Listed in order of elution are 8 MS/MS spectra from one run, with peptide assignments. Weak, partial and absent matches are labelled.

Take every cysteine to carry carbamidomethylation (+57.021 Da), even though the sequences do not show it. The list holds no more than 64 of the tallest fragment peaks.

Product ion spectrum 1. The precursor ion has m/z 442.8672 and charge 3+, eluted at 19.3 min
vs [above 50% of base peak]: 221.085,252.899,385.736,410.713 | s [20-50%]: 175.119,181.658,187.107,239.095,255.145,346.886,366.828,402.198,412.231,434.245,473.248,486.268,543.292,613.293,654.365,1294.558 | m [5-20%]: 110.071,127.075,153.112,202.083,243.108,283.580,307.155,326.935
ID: not identified
Neutral mass: 1325.580 Da

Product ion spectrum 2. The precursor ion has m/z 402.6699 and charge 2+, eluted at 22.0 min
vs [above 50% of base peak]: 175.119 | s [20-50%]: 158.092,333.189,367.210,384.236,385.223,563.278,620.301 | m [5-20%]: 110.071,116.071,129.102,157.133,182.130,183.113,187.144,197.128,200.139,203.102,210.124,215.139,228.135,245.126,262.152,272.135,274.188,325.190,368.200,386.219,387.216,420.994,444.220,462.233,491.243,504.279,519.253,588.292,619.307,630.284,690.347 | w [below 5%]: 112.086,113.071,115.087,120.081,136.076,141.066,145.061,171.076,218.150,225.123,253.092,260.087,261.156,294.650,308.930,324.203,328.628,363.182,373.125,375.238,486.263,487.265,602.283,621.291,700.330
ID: unassigned
Neutral mass: 803.325 Da

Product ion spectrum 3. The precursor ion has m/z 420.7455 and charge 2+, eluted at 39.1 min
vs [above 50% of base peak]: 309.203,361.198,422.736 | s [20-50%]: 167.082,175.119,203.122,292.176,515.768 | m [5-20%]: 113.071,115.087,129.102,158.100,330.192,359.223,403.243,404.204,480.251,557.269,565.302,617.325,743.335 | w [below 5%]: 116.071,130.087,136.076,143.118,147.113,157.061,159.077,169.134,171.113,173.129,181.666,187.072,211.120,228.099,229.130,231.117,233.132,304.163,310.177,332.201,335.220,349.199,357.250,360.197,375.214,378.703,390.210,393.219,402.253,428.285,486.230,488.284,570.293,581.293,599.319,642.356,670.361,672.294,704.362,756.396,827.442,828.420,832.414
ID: no confident match
Neutral mass: 839.476 Da

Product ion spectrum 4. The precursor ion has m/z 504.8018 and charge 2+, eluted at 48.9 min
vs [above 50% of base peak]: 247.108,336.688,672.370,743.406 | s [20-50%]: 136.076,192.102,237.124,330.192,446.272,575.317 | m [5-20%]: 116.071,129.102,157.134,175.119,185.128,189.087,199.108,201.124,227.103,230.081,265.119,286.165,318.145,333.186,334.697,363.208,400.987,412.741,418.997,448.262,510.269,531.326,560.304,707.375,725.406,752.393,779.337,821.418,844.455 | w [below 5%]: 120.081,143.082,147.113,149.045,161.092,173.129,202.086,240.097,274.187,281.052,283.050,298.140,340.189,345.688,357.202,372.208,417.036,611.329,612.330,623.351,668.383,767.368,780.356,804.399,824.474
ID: unassigned
Neutral mass: 1007.589 Da
Part of the spectrum fits: YTAPEISAR, charge 2, m/z 504.26; its peaks: 175.12 -> y1, 265.12 -> b2, 333.19 -> y3, 446.27 -> y4, 575.32 -> y5, 672.37 -> y6, 743.41 -> y7, 844.46 -> y8

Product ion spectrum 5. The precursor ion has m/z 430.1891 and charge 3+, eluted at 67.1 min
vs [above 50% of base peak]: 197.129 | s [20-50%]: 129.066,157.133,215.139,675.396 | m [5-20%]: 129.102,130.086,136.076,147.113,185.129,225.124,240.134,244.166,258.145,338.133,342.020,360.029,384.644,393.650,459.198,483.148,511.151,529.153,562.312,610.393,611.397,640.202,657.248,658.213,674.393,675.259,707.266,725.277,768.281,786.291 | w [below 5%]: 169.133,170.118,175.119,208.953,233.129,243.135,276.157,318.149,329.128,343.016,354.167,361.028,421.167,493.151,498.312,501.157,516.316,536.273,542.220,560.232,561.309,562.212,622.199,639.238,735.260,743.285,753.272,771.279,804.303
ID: no peptide assigned
Neutral mass: 1287.545 Da

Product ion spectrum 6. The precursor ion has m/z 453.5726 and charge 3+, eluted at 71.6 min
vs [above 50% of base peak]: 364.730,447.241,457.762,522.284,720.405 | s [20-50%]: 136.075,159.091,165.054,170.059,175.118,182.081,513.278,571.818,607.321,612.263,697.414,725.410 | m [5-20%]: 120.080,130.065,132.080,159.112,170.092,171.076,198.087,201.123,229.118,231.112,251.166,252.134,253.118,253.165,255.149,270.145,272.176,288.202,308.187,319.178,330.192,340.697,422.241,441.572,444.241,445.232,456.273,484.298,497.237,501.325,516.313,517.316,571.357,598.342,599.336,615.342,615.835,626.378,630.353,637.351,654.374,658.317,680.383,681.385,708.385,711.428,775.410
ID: no peptide assigned
Neutral mass: 1357.696 Da

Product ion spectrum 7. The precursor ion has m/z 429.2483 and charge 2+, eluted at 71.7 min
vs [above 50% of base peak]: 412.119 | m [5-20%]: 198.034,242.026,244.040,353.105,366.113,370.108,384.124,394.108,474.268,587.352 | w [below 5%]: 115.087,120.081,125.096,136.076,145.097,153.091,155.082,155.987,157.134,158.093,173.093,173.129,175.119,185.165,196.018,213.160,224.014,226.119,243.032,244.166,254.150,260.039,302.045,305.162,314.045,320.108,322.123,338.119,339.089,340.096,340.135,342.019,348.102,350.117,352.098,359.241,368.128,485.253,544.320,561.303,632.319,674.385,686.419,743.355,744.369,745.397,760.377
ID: unknown
Neutral mass: 856.482 Da

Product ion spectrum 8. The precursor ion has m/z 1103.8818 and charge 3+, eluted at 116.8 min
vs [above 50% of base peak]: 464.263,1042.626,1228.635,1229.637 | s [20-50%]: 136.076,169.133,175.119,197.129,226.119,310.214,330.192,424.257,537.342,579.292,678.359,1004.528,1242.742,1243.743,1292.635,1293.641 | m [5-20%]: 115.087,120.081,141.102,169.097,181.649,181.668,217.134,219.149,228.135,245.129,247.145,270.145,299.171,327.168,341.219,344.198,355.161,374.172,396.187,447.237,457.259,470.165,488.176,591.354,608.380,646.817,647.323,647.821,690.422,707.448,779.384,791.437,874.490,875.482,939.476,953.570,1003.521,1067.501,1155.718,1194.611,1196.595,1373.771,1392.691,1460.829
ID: not identified
Neutral mass: 3308.624 Da

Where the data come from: Species: Mycobacterium tuberculosis H37Rv. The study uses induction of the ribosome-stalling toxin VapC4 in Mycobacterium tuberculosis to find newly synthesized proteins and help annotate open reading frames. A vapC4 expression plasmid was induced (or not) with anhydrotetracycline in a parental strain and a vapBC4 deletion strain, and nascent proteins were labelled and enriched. The digesting enzyme was trypsin. Instrument for these spectra: Orbitrap Eclipse.